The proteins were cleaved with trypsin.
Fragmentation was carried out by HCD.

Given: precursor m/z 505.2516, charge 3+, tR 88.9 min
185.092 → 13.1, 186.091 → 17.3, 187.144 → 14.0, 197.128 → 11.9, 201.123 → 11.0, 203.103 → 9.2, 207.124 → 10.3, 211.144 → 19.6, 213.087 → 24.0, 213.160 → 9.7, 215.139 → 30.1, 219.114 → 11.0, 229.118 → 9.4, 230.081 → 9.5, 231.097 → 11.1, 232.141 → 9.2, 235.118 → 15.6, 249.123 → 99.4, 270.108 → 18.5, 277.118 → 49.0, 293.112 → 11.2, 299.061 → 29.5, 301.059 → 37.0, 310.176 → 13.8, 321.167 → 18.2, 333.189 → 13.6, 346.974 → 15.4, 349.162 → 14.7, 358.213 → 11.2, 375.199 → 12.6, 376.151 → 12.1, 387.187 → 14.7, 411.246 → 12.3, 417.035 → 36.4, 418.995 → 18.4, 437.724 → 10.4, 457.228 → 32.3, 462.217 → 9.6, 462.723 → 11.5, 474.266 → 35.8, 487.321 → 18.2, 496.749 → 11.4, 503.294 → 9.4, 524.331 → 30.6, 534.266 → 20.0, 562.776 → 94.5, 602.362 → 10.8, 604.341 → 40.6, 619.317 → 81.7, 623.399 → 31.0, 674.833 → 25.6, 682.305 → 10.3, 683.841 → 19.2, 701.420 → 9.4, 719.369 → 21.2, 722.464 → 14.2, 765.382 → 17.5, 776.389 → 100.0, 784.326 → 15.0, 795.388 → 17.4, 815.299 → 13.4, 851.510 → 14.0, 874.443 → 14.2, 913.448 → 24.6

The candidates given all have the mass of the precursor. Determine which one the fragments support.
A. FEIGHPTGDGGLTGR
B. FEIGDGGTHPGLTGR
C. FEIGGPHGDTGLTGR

Option: C; peptide: FEIGGPHGDTGLTGR.

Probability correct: 99%
Peak assignments:
- internal LT-CO, 187.14
- internal LT-H2O, 197.13
- internal PH-CO, 207.12
- internal LT, 215.14
- y2, 232.14
- internal PH, 235.12
- a2, 249.12
- b2, 277.12
- y3, 333.19
- internal GGPH, 349.16
- internal DTGL, 387.19
- y9++, 457.23
- y10-H2O++, 496.75
- y5, 503.29
- y11++, 534.27
- y12++, 562.78
- y6, 604.34
- y13++, 619.32
- y14-H2O++, 674.83
- y14++, 683.84
- y7, 719.37
- y8, 776.39
- y9, 913.45